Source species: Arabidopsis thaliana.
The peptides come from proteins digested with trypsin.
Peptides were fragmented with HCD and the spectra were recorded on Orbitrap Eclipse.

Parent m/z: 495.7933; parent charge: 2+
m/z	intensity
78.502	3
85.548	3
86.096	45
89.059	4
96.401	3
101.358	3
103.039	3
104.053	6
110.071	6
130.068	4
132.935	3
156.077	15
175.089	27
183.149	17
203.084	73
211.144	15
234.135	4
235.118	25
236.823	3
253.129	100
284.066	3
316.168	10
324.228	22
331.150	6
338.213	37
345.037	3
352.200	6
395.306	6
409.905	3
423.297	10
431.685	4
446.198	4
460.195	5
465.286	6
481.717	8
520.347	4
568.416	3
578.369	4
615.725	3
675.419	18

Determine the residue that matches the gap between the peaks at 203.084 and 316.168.
Delta = 113.084; match: leucine or isoleucine (L/I) (residue mass 113.084).

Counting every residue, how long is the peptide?
9 residues.

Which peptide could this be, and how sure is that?
MAIPLLVPH [almost certain, 99%]

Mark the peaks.
253.129 = y2, 203.084 = b2, 86.096 = imm L/I, 338.213 = y6++, 175.089 = a2, 235.118 = y2-H2O, 324.228 = IPL internal, 675.419 = y6, 183.149 = IP-CO internal, 156.077 = y1, 211.144 = IP internal, 423.297 = PLLV internal, 316.168 = b3, 465.286 = y4, 352.200 = y3, 110.071 = imm H, 104.053 = imm M, 520.347 = PLLVP internal, 578.369 = y5

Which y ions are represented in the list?
y1, y2, y3, y4, y5 and y6.

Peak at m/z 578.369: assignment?
m/z 578.369, ion y5, the last 5 residues (LLVPH), charge 1+.

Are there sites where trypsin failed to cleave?
Missed cleavages: none.